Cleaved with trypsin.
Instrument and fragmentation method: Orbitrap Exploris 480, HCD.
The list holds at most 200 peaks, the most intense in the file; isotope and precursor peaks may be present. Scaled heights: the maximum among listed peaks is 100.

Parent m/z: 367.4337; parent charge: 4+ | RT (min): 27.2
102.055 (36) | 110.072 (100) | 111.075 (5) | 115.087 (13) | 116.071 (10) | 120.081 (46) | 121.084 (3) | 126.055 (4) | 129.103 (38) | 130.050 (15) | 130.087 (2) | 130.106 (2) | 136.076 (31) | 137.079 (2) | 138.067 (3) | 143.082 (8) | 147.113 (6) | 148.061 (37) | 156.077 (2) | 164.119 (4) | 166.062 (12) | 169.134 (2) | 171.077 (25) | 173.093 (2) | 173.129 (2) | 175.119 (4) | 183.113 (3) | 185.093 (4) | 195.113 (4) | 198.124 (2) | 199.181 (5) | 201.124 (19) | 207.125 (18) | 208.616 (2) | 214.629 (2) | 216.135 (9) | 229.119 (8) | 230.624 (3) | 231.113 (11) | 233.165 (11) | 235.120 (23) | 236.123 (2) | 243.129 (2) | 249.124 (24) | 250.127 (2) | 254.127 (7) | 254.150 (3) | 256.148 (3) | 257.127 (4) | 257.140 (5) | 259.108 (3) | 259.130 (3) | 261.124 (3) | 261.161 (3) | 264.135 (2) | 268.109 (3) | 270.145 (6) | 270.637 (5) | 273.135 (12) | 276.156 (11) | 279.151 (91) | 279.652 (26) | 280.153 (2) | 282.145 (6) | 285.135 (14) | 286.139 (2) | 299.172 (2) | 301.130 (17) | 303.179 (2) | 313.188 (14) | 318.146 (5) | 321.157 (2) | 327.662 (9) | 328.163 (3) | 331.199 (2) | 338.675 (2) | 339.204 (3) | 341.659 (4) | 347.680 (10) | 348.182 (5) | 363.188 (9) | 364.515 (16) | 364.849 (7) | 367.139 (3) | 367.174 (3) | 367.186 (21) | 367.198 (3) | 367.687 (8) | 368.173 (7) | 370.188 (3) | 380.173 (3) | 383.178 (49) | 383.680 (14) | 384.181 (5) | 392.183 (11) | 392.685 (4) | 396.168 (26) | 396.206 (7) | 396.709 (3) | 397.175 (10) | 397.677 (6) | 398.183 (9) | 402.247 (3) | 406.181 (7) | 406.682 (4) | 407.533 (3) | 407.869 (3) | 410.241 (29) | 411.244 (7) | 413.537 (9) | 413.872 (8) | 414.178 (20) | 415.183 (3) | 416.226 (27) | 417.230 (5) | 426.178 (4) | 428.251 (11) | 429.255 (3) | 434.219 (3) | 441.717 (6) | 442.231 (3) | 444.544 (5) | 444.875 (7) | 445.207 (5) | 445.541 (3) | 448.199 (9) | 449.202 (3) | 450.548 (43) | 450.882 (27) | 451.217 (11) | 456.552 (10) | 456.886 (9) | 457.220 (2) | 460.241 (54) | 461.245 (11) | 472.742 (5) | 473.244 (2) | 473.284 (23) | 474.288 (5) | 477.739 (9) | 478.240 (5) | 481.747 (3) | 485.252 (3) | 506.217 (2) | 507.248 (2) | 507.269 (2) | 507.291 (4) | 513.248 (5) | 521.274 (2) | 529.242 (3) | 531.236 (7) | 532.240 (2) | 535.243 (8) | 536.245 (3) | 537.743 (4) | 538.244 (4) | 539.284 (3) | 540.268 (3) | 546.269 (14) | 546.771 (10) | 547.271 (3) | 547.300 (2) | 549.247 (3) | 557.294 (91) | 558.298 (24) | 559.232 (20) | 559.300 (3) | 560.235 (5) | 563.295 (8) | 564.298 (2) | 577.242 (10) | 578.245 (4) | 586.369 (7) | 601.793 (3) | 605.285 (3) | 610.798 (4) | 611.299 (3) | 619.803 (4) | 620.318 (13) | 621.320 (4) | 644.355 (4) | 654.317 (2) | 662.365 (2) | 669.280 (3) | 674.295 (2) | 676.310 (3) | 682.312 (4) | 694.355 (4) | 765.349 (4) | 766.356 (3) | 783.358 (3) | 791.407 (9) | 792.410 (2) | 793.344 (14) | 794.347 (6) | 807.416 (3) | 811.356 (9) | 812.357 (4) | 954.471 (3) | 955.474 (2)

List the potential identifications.
VEFHYPHPPSKE (very strong)

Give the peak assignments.
102.055 Imm-E
110.072 Imm-H
111.075 Imm-H 13C
120.081 Imm-F
121.084 Imm-F 13C
130.050 y1-H2O
136.076 Imm-Y
137.079 Imm-Y 13C
148.061 y1
173.093 y3-H2O++
185.093 int PS
195.113 int PP
198.124 int SK-H2O
201.124 a2
207.125 int PH-CO
216.135 int SK
229.119 b2
230.624 y4++
235.120 int PH
236.123 int PH 13C
257.127 b4++
257.140 int FH-CO
259.130 y2-NH3
261.124 int YP
264.135 int PPS-H2O
270.145 y5-H2O++
270.637 y5-NH3++
273.135 int HY-CO
276.156 y2
279.151 y5++
279.652 y5++ 13C
280.153 y5++ 13C2
282.145 int PPS
285.135 int FH
286.139 int FH 13C
301.130 int HY
313.188 int PSK
338.675 y6-H2O++
347.680 y6++
348.182 y6++ 13C
363.188 y3
364.515 y9+++
364.849 y9+++ 13C
396.168 int EFH-H2O
396.206 y7++
396.709 y7++ 13C
397.175 int EFH-H2O 13C
398.183 int HYP
410.241 int PPSK
411.244 int PPSK 13C
413.537 y10+++
413.872 y10+++ 13C
414.178 int EFH
415.183 int EFH 13C
442.231 y4-H2O
448.199 int FHY
449.202 int FHY 13C
456.552 y11+++
456.886 y11+++ 13C
457.220 y11+++ 13C2
460.241 y4
461.245 y4 13C
477.739 y8++
478.240 y8++ 13C
485.252 a4
513.248 b4
535.243 int HYPH
536.245 int HYPH 13C
539.284 y5-H2O
540.268 y5-NH3
546.269 y9++
546.771 y9++ 13C
547.271 y9++ 13C2
557.294 y5
558.298 y5 13C
559.300 y5 13C2
577.242 int EFHY
578.245 int EFHY 13C
610.798 y10-H2O++
611.299 y10-H2O++ 13C
619.803 y10++
644.355 int PHPPSK
676.310 b5
694.355 y6
791.407 y7
792.410 y7 13C
954.471 y8
955.474 y8 13C

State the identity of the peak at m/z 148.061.
For m/z 148.061, the assignment is y1: the last residue (E), charge 1+.

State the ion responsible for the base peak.
Ion: Imm-H. m/z: 110.072. Corresponds to the immonium ion of histidine.

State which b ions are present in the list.
b2, b4 and b5.

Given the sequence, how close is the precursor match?
A theoretical m/z of 367.4320 puts the error at +4.5 ppm.